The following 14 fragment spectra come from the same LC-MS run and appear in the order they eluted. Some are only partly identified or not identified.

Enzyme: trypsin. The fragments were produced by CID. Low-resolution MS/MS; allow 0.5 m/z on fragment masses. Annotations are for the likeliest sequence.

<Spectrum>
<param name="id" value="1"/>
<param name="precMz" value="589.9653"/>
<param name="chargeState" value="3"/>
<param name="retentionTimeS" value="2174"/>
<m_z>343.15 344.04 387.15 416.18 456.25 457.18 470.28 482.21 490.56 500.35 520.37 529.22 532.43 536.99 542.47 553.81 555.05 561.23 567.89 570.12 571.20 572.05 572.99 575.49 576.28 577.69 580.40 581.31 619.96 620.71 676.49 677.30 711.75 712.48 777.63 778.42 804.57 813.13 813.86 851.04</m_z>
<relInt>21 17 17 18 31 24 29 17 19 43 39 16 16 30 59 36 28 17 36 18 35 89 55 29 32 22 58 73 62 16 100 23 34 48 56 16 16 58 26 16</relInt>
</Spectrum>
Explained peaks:
520.37 y9^2
619.96 y11^2 +AQ
676.49 y12^2 +L
711.75 y13^2 +A
777.63 y14^2 +M
813.13 y15^2 +A
542.47 y15^3
416.18 b5
529.22 b6 +L
482.21 b10^2
581.31 b12^2 +VV
Best match: AAAMALAQHPVVNASC[Carbamidomethyl]R selected as M+1
Estimated probability: 99%
Mods: carbamidomethylation on C16 | Observed mass: 1766.874 Da (M+1 peak)

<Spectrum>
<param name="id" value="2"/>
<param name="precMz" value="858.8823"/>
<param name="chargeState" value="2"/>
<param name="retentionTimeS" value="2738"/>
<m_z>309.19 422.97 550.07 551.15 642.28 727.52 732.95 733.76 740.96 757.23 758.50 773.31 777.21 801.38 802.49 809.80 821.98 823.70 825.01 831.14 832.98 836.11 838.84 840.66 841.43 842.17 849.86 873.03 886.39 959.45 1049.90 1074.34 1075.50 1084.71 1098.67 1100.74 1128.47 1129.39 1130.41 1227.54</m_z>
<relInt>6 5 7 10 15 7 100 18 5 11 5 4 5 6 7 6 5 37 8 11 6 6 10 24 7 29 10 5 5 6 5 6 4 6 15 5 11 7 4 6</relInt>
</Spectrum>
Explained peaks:
642.28 y6
757.23 y7 +D
1128.47 y10 +NEQ
1227.54 y11 +V
831.14 b7
959.45 b8 +Q
1074.34 b9 +D
1075.50 b9+i
1129.39 y10+i
Best match: DMLEVNEQDPSGPER selected as M+1
Estimated probability: 80%
Other candidates: another sequence or form, 20%
Observed mass: 1715.750 Da (M+1 peak)

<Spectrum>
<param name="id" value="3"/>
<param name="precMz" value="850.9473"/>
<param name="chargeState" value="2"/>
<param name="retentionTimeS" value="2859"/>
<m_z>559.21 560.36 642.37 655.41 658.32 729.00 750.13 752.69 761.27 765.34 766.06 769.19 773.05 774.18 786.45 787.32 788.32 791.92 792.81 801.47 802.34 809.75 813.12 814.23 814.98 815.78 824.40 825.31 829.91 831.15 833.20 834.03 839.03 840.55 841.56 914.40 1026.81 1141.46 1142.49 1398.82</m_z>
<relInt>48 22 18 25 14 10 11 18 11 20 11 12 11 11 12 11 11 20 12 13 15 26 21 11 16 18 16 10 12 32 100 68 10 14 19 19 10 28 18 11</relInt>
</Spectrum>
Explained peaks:
559.21 y5
658.32 y6 +V
786.45 y7 +Q
765.34 y14^2
814.98 y15^2 +V
801.47 b8
914.40 b9 +I
1141.46 b11 +QV
841.56 parent-H2O^2
560.36 y5+i
1142.49 b11+i
Best match: AVQGQDTTIQVPDVTK selected as M+1
Estimated probability: 90%
Mods: none | Observed mass: 1699.880 Da (M+1 peak)

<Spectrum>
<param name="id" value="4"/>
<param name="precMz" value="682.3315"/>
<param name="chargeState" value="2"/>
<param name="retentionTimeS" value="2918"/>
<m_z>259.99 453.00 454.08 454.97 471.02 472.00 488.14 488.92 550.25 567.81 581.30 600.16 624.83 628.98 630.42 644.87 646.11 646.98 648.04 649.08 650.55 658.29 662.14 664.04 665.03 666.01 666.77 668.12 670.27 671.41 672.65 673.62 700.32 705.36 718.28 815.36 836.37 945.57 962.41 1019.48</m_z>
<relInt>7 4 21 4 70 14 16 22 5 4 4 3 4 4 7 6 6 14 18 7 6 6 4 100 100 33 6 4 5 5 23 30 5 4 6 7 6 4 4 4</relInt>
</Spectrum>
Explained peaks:
648.04 y6
705.36 y7 +G
836.37 y8 +M
658.29 b6
672.65 parent-H2O^2
673.62 parent-NH3^2
649.08 y6+i
Best match: AVDLQMGSIADDK selected as M+1
Estimated probability: 45%
Other candidates: another sequence or form, 55%
Observed mass: 1362.648 Da (M+1 peak)

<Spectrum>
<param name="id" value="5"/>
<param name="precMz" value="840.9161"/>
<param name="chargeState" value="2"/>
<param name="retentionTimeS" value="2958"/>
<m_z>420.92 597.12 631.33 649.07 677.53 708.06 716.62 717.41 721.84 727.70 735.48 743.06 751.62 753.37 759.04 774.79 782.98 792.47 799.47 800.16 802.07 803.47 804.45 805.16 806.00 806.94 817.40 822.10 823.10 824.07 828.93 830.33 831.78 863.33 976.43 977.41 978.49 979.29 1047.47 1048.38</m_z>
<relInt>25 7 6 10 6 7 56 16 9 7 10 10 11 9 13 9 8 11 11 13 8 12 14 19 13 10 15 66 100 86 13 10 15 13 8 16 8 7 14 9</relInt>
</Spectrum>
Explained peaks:
649.07 y6
863.33 y8 +DV
976.43 y9 +I
1047.47 y10 +A
716.62 y14^2
817.40 b8
631.33 y6-H2O
799.47 b8-H2O
1048.38 y10+i
Best match: FTPSTVAIDVNSGESR selected as M+1
Estimated probability: 85%
Other candidates: another sequence or form, 15%
Mods: none | Observed mass: 1679.818 Da (M+1 peak)

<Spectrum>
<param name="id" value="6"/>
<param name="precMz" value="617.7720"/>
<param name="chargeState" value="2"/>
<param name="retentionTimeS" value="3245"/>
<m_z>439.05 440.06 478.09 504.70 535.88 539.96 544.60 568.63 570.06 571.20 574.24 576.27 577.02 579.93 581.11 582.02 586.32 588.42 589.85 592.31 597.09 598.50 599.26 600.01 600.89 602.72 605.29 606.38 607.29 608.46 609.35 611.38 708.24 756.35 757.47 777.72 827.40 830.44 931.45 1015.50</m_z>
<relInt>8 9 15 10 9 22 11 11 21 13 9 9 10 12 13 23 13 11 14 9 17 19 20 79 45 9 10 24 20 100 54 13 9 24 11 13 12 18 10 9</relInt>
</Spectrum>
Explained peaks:
439.05 y3 +TYR
570.06 y4 +M
756.35 y5 +W
827.40 y6 +A
478.09 b5
608.46 parent-H2O^2
757.47 y5+i
Best match: AGDYAWMTYR selected as M+1
Estimated probability: 99%
Mods: none | Observed mass: 1233.529 Da (M+1 peak)

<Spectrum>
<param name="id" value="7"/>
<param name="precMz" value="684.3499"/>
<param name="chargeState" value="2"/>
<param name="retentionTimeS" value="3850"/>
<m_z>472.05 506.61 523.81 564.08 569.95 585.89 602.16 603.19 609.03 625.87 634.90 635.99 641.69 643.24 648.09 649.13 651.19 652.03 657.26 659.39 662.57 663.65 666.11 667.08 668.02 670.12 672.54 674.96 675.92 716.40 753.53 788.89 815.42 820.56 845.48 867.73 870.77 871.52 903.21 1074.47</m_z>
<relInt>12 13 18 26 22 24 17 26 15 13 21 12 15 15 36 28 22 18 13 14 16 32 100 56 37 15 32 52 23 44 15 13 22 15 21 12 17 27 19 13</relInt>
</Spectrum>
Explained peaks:
603.19 y5
716.40 y6 +L
815.42 y7 +V
1074.47 y9 +QM
651.19 b5
674.96 parent-H2O^2
Best match: YEQMVLEDLVK selected as M+1
Estimated probability: 98%
Mods: none | Observed mass: 1366.685 Da (M+1 peak)

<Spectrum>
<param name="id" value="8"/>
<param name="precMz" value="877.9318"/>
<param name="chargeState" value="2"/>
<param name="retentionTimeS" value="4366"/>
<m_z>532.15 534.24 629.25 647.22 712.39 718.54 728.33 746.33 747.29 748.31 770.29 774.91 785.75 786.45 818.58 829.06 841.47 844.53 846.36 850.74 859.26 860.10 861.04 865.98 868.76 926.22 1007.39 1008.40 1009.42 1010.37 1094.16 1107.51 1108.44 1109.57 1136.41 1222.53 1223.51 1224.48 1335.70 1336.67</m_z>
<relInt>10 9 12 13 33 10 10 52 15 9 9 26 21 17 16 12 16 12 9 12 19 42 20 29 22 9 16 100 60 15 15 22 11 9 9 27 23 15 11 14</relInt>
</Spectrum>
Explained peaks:
534.24 y4
1008.40 y8
1107.51 y9 +V
1222.53 y10 +D
1335.70 y11 +L
532.15 b5
647.22 b6 +D
746.33 b7 +V
629.25 b6-H2O
728.33 b7-H2O
1009.42 y8+i
1108.44 y9+i
1223.51 y10+i
Best match: LASFLDVPFTEEEEK selected as M+1
Estimated probability: 90%
Mods: none | Observed mass: 1753.849 Da (M+1 peak)

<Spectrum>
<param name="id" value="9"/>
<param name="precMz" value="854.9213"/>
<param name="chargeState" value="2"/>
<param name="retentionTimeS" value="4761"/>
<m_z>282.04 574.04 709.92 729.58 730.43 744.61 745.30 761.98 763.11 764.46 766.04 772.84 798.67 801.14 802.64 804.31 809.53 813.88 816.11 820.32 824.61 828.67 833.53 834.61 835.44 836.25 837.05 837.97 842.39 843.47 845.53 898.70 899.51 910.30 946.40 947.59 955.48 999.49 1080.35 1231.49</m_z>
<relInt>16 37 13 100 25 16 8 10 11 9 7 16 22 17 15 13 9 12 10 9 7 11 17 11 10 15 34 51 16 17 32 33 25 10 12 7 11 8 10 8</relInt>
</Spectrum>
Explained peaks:
833.53 y7
946.40 y8 +L
1231.49 y11 +GEV
729.58 y13^2 +PE
772.84 y14^2 +S
845.53 parent-H2O^2
834.61 y7+i
947.59 y8+i
Best match: YSPEGEVLDILEDTK selected as M+1
Estimated probability: 80%
Other candidates: another sequence or form, 20%
Observed mass: 1707.828 Da (M+1 peak)

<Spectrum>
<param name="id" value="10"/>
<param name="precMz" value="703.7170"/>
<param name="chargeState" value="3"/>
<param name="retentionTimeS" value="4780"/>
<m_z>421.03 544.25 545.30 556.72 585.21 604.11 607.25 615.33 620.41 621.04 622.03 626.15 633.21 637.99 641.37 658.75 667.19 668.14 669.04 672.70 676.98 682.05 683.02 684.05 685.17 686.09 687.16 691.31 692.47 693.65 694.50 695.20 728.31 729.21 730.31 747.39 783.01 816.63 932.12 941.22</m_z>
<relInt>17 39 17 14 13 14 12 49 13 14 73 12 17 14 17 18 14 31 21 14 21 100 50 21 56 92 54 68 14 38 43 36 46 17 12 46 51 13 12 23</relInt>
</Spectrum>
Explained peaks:
544.25 y5
615.33 y6 +A
728.31 y7 +L
941.22 y19^2
641.37 b13^2
691.31 b14^2 +V
747.39 b15^2 +L
783.01 b16^2 +A
682.05 b14-H2O^2
545.30 y5+i
729.21 y7+i
Best match: LNPSEVGDIVVGTVLAPGSQR selected as M+1
Estimated probability: 60%
Other candidates: another sequence or form, 40%
Observed mass: 2108.129 Da (M+1 peak)

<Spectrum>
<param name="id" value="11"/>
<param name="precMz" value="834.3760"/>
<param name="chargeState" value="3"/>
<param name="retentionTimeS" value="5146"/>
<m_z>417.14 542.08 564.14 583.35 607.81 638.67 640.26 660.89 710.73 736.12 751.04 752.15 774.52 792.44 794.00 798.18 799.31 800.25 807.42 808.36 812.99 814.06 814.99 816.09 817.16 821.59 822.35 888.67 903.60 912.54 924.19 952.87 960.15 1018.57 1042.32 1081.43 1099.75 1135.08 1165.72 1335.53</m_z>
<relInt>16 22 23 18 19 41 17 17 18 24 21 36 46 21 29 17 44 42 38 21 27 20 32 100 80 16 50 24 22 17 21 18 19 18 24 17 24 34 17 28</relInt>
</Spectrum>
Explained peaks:
417.14 y4
564.14 y5 +F
792.44 y7 +DI
1165.72 y10 +PFE
640.26 y11^2 +N
799.31 y15^2
774.52 b11
1335.53 b17
912.54 b21^2
1042.32 b23^2 +IF
1099.75 b24^2 +N
1135.08 b25^2 +A
960.15 b22-H2O^2
Best match: AAAGGGGAGGFEGGFGNPFEDIFNAGR selected as M+1
Estimated probability: 80%
Other candidates: AAAGGGGAGGFEGGFGN[Deamidated]PFEDIFNAGR, 10%
The extra dalton could be deamidation or an isotope peak.
Observed mass: 2500.106 Da (M+1 peak)

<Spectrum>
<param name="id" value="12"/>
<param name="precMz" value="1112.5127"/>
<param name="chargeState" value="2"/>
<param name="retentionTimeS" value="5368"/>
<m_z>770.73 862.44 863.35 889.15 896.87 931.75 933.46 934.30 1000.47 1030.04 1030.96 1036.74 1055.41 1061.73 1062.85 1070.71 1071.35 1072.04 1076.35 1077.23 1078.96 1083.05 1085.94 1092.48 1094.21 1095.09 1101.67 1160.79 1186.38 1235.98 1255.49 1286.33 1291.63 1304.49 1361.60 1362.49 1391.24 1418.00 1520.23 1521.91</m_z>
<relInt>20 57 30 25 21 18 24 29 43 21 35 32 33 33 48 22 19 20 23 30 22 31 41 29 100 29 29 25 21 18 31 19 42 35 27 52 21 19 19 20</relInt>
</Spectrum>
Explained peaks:
862.44 y7
933.46 y8 +A
1361.60 b12
863.35 y7+i
Best match: DDQQNSLEQTMAPIMQAFR selected as M+1
Estimated probability: 30%
Other candidates: SIADC[Carbamidomethyl]MIAAGYAKEC[Carbamidomethyl]ATTYK, 5%; another sequence or form, 65%
The fragments do not clearly separate these candidates.
Observed mass: 2223.011 Da (M+1 peak)

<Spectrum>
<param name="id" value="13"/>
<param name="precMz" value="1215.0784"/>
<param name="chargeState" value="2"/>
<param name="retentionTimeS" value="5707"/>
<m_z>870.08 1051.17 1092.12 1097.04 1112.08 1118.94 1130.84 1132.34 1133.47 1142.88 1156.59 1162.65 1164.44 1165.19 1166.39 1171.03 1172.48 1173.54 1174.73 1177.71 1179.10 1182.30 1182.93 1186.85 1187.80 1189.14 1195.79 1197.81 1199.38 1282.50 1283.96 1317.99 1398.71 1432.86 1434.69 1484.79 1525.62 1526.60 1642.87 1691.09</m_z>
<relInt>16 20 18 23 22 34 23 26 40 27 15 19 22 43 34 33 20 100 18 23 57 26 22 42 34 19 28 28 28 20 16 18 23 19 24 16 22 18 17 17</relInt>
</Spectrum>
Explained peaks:
1525.62 y14
1132.34 b11
1526.60 y14+i
Best match: NALDFNDLGATVM[Oxidation]DNVTEFLGR selected as M+1
Estimated probability: 45%
Other candidates: another sequence or form, 55%
Observed mass: 2428.142 Da (M+1 peak)

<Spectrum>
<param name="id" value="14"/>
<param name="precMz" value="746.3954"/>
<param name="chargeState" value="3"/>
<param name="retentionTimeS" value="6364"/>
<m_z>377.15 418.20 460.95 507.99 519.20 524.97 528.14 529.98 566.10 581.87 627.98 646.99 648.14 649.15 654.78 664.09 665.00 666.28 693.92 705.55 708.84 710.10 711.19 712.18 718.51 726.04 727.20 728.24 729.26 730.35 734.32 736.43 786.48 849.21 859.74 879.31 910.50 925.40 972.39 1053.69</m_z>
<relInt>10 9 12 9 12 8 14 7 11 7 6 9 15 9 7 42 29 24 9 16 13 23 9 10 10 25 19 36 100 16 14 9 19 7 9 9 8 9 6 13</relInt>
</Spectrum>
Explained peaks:
418.20 y3 +WGR
519.20 y4 +T
666.28 y5 +F
879.31 y8 +GGV
710.10 y14^2
708.84 b15^2
786.48 b17^2 +GV
910.50 b19^2 +FT
728.24 b16-H2O^2
859.74 y17^2 or b18^2
Best match: EFATASVLQALLGGGGVFTWGR
Estimated probability: 90%
Mods: none | Precursor error: +0.1 ppm | Observed mass: 2236.164 Da